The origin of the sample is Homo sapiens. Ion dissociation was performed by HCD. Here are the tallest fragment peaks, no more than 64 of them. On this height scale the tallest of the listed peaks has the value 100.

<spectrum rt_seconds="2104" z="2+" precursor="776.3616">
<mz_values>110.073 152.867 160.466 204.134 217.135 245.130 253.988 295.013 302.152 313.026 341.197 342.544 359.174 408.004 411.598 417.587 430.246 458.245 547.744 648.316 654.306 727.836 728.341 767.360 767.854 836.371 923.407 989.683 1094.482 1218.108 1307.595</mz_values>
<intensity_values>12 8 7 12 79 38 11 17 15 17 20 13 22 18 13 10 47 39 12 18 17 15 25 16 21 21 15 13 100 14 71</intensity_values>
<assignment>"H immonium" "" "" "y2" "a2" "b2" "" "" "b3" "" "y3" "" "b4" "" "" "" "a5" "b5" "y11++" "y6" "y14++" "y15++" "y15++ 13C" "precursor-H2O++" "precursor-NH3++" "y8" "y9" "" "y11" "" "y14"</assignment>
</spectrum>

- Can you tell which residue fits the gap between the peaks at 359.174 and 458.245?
  They sit 99.071 apart, and that matches valine (V) (residue mass 99.068).

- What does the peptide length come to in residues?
  Residues: 16.

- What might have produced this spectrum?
  PFGGVGNSGMGSYHGK
Conf.: 0.99
Runners-up: -

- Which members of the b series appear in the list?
  b2, b3, b4 and b5.